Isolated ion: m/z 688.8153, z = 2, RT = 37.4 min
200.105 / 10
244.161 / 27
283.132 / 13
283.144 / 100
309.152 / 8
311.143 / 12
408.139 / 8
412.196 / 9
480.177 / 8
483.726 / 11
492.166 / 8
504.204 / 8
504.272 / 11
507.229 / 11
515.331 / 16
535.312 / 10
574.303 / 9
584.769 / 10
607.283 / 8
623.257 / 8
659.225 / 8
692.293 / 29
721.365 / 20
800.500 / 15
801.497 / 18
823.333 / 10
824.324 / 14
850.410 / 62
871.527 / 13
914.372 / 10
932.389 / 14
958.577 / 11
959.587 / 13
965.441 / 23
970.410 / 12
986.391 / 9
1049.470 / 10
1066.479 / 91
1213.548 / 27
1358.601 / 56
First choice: YFTDEFQAMPK [very high]
Mods: none; Elemental formula: C64H89N13O19S; Precursor mass error: +3.1 ppm; Explained intensity: 52%; Backbone bonds with an ion: 7 of 10; Organism: Caulobacter vibrioides; Precursor neutral mass: 1375.616 Da
Annotated peaks:
- a2, 283.14
- y9, 1066.48
- y7, 850.41
- y10, 1213.55
- y2, 244.16
- y8, 965.44
- y6, 721.37
- b2, 311.14
- b7-NH3, 914.37
- y9-NH3, 1049.47
- y5, 574.30
- y10^2+, 607.28

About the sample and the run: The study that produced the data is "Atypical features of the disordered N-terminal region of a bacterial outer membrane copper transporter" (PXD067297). Sample organism: Caulobacter vibrioides NA1000. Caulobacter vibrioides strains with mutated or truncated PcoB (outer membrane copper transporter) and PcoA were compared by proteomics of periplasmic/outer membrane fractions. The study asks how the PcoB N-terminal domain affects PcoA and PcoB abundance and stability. Periplasmic/OM extraction with Zwittergent, FASP digestion with trypsin or trypsin/Glu-C, nanoElute C18 column, timsTOF Pro PASEF, Mascot search. Recorded for this sample: strain: NA1000; medium: PYE. The digesting enzyme was trypsin. Tandem mass spectra were obtained on timsTOF Pro.